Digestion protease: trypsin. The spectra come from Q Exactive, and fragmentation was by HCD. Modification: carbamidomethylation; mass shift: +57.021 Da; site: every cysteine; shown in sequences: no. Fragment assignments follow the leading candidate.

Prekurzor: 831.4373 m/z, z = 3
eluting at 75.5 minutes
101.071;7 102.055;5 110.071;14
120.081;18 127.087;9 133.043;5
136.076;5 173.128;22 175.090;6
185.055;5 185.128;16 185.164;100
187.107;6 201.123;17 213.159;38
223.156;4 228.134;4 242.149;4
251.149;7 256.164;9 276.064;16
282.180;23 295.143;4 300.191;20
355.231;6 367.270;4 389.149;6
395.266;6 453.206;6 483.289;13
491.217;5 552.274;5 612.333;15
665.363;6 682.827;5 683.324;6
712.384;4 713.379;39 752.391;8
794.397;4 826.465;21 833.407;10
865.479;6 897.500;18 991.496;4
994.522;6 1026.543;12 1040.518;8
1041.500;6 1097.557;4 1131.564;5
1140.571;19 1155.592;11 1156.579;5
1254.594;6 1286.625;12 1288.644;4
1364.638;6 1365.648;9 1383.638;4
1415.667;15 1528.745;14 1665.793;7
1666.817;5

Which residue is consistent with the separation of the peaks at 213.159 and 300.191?
A residue mass of 87.032, that of serine (S), matches the observed gap of 87.032.

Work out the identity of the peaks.
185.128 [y1 +R(+10)], 256.164 [y2 +A], 355.231 [y3 +V], 483.289 [y4 +Q], 242.149 [y4²⁺], 612.333 [y5 +E], 713.379 [y6 +T], 826.465 [y7 +L], 897.500 [y8 +A], 1026.543 [y9 +E], 1155.592 [y10 +E], 1286.625 [y11 +M], 1415.667 [y12 +E], 1528.745 [y13 +L], 833.407 [y14²⁺ +H], 1040.518 [y18²⁺], 1140.571 [y20²⁺ +SI], 213.159 [b2 +LV], 300.191 [b3 +S], 1666.817 [b15], 1131.564 [y20-H2O²⁺], 282.180 [b3-H2O], 395.266 [b4-H2O], 185.164 [a2], 173.128 [internal SI-CO], 187.107 [internal VS], 201.123 [internal SI], 223.156 [internal LH-CO], 228.134 [internal QV], 251.149 [internal LH], 453.206 [internal DSLH], 101.071 [Imm-Q], 102.055 [Imm-E], 110.071 [Imm-H]

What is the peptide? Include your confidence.
LVSIVDSLHLEMEEALTEQVAR(+10) (prob. 99%)